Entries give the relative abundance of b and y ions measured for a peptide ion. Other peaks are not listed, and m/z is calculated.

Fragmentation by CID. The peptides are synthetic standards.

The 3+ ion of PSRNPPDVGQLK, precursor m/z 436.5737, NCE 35
- 1048.52/20 = b10
- 853.48/60 = y8
- 764.37/100 = b7
- 756.43/300 = y7
- 659.37/430 = y6
- 605.83/559 = y11(2+)
- 581.30/220 = b11(2+)
- 562.31/110 = y10(2+)
- 552.29/60 = b5
- 544.35/549 = y5
- 524.76/180 = b10(2+)
- 484.26/30 = y9(2+)
- 460.73/30 = b9(2+)
- 455.24/559 = b4
- 445.28/420 = y4
- 427.24/999 = y8(2+)
- 388.26/20 = y3
- 382.69/999 = b7(2+)
- 378.72/90 = y7(2+)
- 341.19/70 = b3
- 330.19/30 = y6(2+)
- 325.17/200 = b6(2+)
- 276.65/300 = b5(2+)
- 272.68/50 = y5(2+)
- 260.20/60 = y2
- 228.12/130 = b4(2+)
- 185.09/30 = b2
- 147.11/60 = y1
- 130.60/30 = y2(2+)

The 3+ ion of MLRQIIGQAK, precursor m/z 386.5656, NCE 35
- 642.38/250 = b5
- 629.40/20 = y6
- 529.29/110 = b4
- 516.31/589 = y5
- 513.82/529 = y9(2+)
- 506.29/220 = b9(2+)
- 470.77/80 = b8(2+)
- 457.28/380 = y8(2+)
- 406.74/10 = b7(2+)
- 403.23/999 = y4
- 401.23/20 = b3
- 379.23/100 = y7(2+)
- 378.23/350 = b6(2+)
- 346.21/20 = y3
- 321.69/250 = b5(2+)
- 315.20/50 = y6(2+)
- 265.15/40 = b4(2+)
- 258.66/180 = y5(2+)
- 245.13/70 = b2
- 218.15/70 = y2
- 201.12/30 = b3(2+)
- 147.11/90 = y1

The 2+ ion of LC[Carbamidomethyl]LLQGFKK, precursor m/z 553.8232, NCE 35
- 993.55/50 = y8
- 960.53/60 = b8
- 833.52/999 = y7
- 832.44/100 = b7
- 720.44/440 = y6
- 685.37/20 = b6
- 628.35/40 = b5
- 607.36/190 = y5
- 500.29/80 = b4
- 497.28/559 = y8(2+)
- 480.77/50 = b8(2+)
- 479.30/230 = y4
- 422.28/30 = y3
- 417.27/40 = y7(2+)
- 387.21/250 = b3
- 275.21/80 = y2
- 274.12/340 = b2
- 240.15/20 = y4(2+)

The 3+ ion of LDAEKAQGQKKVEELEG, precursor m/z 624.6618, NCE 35
- 941.47/20 = b9
- 931.51/10 = y8
- 898.97/60 = b16(2+)
- 879.95/200 = y16(2+)
- 834.45/999 = b15(2+)
- 822.43/480 = y15(2+)
- 813.41/70 = b8
- 803.41/30 = y7
- 786.92/110 = y14(2+)
- 777.91/330 = b14(2+)
- 756.39/40 = b7
- 722.39/150 = y13(2+)
- 713.39/160 = b13(2+)
- 675.32/20 = y6
- 658.35/40 = y12(2+)
- 648.87/60 = b12(2+)
- 628.33/10 = b6
- 576.25/30 = y5
- 558.80/20 = y10(2+)
- 535.29/20 = b10(2+)
- 471.24/20 = b9(2+)
- 429.20/30 = b4
- 318.17/10 = y3
- 300.16/20 = b3
- 229.12/90 = b2
- 205.08/20 = y2

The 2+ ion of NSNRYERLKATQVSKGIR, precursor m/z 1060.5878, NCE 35
- 1648.95/64 = y14
- 1356.84/290 = y12
- 1200.74/161 = y11
- 1161.61/32 = b9
- 1087.66/32 = y10
- 1033.52/322 = b8
- 1003.57/290 = y17(2+)
- 973.53/999 = b17(2+)
- 959.56/193 = y9
- 920.43/64 = b7
- 916.99/64 = b16(2+)
- 903.03/354 = y15(2+)
- 888.53/129 = y8
- 824.98/97 = y14(2+)
- 764.33/387 = b6
- 678.93/64 = y12(2+)
- 635.29/64 = b5
- 560.35/32 = y5
- 473.32/32 = y4
- 472.23/32 = b4

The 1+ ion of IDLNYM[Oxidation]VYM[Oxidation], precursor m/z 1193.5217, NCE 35
- 1080.44/30 = y8
- 1028.48/869 = b8
- 965.41/240 = y7
- 865.41/999 = b7
- 852.33/160 = y6
- 766.34/420 = b6
- 738.28/250 = y5
- 619.31/120 = b5
- 575.22/350 = y4
- 456.25/20 = b4
- 428.18/20 = y3

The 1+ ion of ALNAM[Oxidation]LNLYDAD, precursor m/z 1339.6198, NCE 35
- 1268.58/10 = y11
- 1206.58/999 = b11
- 1155.50/100 = y10
- 1135.55/569 = b10
- 1041.46/90 = y9
- 1020.52/619 = b9
- 970.42/70 = y8
- 857.45/380 = b8
- 823.38/170 = y7
- 744.37/80 = b7
- 710.30/110 = y6
- 630.33/80 = b6
- 517.24/30 = b5
- 483.17/10 = y4

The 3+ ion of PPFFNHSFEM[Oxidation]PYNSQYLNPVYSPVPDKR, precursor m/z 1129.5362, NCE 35
- 1762.91/39 = y15
- 1711.72/20 = b14
- 1675.88/20 = y14
- 1645.27/39 = y27(2+)
- 1624.69/78 = b13
- 1606.74/59 = b27(2+)
- 1596.75/20 = y26(2+)
- 1547.82/118 = y13
- 1542.70/235 = b26(2+)
- 1523.21/39 = y25(2+)
- 1510.65/157 = b12
- 1449.68/39 = y24(2+)
- 1436.66/118 = b24(2+)
- 1392.66/78 = y23(2+)
- 1387.12/78 = b23(2+)
- 1384.76/196 = y12
- 1338.60/78 = b22(2+)
- 1324.13/39 = y22(2+)
- 1295.08/157 = b21(2+)
- 1280.61/78 = y21(2+)
- 1271.67/392 = y11
- 1250.53/313 = b10
- 1213.55/98 = b20(2+)
- 1207.08/39 = y20(2+)
- 1164.01/59 = b19(2+)
- 1157.63/999 = y10
- 1142.56/39 = y19(2+)
- 1115.49/255 = b18(2+)
- 1103.49/470 = b9
- 1069.04/274 = y18(2+)
- 1060.58/157 = y9
- 1058.47/59 = b17(2+)
- 1020.51/39 = y17(2+)
- 1001.93/255 = b16(2+)
- 974.45/98 = b8
- 961.51/411 = y8
- 938.98/78 = y16(2+)
- 920.39/118 = b15(2+)
- 881.96/59 = y15(2+)
- 856.36/98 = b14(2+)
- 838.44/39 = y14(2+)
- 827.38/59 = b7
- 812.85/118 = b13(2+)
- 798.45/490 = y7
- 774.41/39 = y13(2+)
- 755.83/20 = b12(2+)
- 740.35/98 = b6
- 711.41/294 = y6
- 692.88/39 = y12(2+)
- 636.34/39 = y11(2+)
- 625.77/39 = b10(2+)
- 603.29/39 = b5
- 579.32/118 = y10(2+)
- 515.29/137 = y4
- 489.25/20 = b4

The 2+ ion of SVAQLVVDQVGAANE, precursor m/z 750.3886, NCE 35
- 1352.72/20 = b14
- 1242.63/50 = y12
- 1238.67/250 = b13
- 1167.64/210 = b12
- 1114.57/150 = y11
- 1096.60/100 = b11
- 1039.58/460 = b10
- 1001.49/250 = y10
- 940.51/140 = b9
- 902.42/979 = y9
- 812.45/80 = b8
- 803.35/999 = y8
- 697.42/719 = b7
- 688.33/100 = y7
- 598.36/579 = b6
- 560.27/140 = y6
- 499.29/120 = b5
- 461.20/210 = y5
- 404.18/30 = y4
- 386.20/60 = b4
- 333.14/70 = y3
- 262.10/80 = y2
- 258.14/20 = b3

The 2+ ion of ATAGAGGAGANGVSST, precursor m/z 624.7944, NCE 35
- 1129.52/51 = b15
- 1042.49/406 = b14
- 1005.46/102 = y13
- 955.46/999 = b13
- 948.44/34 = y12
- 877.40/390 = y11
- 856.39/68 = b12
- 820.38/68 = y10
- 799.37/186 = b11
- 763.36/51 = y9
- 692.32/339 = y8
- 685.33/745 = b10
- 635.30/34 = y7
- 614.29/119 = b9
- 564.26/169 = y6
- 557.27/660 = b8
- 486.23/102 = b7
- 450.22/102 = y5
- 429.21/119 = b6
- 393.20/34 = y4
- 372.19/406 = b5
- 301.15/51 = b4
- 294.13/339 = y3
- 244.13/17 = b3
- 207.10/135 = y2

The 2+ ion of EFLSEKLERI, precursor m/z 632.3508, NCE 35
- 1134.65/19 = y9
- 1132.60/37 = b9
- 987.58/130 = y8
- 976.50/55 = b8
- 874.50/351 = y7
- 847.46/55 = b7
- 787.47/111 = y6
- 658.42/259 = y5
- 606.28/19 = b5
- 567.83/462 = y9(2+)
- 566.80/999 = b9(2+)
- 530.33/240 = y4
- 494.30/278 = y8(2+)
- 488.75/19 = b8(2+)
- 477.23/55 = b4
- 437.75/148 = y7(2+)
- 417.25/166 = y3
- 390.20/37 = b3
- 288.20/130 = y2
- 277.12/111 = b2

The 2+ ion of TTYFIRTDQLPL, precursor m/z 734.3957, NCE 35
- 1265.69/20 = y10
- 1239.64/999 = b10
- 1126.55/150 = b9
- 1102.63/30 = y9
- 998.49/50 = b8
- 955.56/60 = y8
- 883.47/40 = b7
- 842.47/110 = y7
- 782.42/80 = b6
- 686.37/110 = y6
- 683.87/60 = y11(2+)
- 668.85/519 = b11(2+)
- 633.35/170 = y10(2+)
- 626.32/60 = b5
- 620.32/120 = b10(2+)
- 585.32/80 = y5
- 563.78/40 = b9(2+)
- 551.82/30 = y9(2+)
- 513.23/30 = b4
- 499.75/20 = b8(2+)
- 470.30/30 = y4
- 366.17/10 = b3
- 342.24/90 = y3
- 229.15/260 = y2